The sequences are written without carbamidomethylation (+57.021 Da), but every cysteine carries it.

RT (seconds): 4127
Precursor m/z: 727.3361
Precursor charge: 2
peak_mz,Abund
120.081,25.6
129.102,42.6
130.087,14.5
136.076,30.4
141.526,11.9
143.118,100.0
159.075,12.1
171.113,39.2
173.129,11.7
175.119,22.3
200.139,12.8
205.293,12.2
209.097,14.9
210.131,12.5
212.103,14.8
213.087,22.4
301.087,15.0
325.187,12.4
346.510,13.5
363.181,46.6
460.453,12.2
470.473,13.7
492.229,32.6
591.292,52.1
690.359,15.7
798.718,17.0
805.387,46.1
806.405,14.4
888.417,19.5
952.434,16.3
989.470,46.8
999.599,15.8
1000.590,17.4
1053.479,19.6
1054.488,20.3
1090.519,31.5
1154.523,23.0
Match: GLETTM[+15.9949]DVVEGMR (confident, 99%)
Mods: oxidation on M6
Chemical formula: C58H100N16O23S2
Calculated monoisotopic mass: 1452.6589 Da
Residues the ladder does not order: G1-L2, G11-M12
Annotation: {"143.118": "a2+", "171.113": "b2+", "175.119": "y1+", "363.181": "y3+", "492.229": "y4+", "591.292": "y5+", "690.359": "y6+", "805.387": "y7+", "952.434": "y8+", "989.470": "y9-CH4SO+", "1053.479": "y9+", "1054.488": "y9+ isotope", "1090.519": "y10-CH4SO+", "1154.523": "y10+"}

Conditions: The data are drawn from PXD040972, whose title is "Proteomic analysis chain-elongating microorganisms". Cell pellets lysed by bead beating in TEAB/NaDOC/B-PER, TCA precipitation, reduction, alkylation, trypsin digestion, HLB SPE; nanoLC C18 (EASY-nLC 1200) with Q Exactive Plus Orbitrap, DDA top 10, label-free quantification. Experimental condition: organism: Clostridium kluyveri-dominated enrichment culture; material: cell pellet; medium: mineral medium. The proteins underwent trypsin digestion. Dissociation method: HCD.